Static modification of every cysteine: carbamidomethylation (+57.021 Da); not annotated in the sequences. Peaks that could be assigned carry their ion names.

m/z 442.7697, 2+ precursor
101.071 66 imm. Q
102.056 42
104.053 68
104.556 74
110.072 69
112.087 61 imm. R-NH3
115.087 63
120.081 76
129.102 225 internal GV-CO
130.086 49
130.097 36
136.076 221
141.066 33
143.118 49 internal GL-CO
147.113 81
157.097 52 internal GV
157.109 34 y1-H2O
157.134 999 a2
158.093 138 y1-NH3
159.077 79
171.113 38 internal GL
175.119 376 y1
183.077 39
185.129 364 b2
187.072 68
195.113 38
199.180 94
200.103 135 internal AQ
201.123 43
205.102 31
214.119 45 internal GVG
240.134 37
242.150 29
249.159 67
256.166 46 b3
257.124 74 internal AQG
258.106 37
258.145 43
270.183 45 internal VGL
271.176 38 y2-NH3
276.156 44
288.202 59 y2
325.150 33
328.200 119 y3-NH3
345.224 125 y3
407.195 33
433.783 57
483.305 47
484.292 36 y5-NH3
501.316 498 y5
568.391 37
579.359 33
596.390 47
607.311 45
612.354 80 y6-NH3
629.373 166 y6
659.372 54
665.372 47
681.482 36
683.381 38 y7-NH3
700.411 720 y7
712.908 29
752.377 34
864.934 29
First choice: AIAQGVGLR - 0.99
PTMs: none; Calculated mass: 883.5240 Da; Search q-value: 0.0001; Protein: Tryptophan synthase alpha chain (trpA, Q7WD05); Residues: 75-83; Protein's organism: Bordetella bronchiseptica

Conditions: This one is from Bordetella bronchiseptica. The sample: material: cells; medium: Stainer-Scholte medium. Digestion: trypsin. Acquisition instrument: Q Exactive.